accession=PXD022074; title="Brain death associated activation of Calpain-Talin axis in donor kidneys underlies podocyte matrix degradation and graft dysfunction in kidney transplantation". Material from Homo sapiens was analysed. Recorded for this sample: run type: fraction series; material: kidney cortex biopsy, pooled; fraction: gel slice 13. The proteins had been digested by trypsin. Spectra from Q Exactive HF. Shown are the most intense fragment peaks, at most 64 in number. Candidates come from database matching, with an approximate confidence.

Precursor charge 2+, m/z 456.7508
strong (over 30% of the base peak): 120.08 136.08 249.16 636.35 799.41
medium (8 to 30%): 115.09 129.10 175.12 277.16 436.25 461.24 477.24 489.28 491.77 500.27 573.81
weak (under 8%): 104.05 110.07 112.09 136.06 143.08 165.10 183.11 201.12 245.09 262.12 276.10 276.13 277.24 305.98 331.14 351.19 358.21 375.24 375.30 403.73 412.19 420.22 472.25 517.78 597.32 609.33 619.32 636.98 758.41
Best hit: LYFNSLR (confidence 99%)
Molecular formula: C43H65N11O11
Calculated mass: 911.4865 Da
Precursor mass error: +0.6 ppm
Explained intensity: 73%
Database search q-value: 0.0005
Protein's organism: Homo sapiens
Neutral mass: 911.487 Da
Order not fixed by the main ion series: S5-L6
Peak annotations: 175.12 = y1 | 375.24 = y3 | 489.28 = y4 | 636.35 = y5 | 799.41 = y6 | 277.16 = b2 | 358.21 = y3-NH3 | 472.25 = y4-NH3 | 619.32 = y5-NH3 | 249.16 = a2 | 183.11 = internal SL-H2O | 201.12 = internal SL | 262.12 = internal FN | 112.09 = imm R-NH3 | 120.08 = imm F | 136.08 = imm Y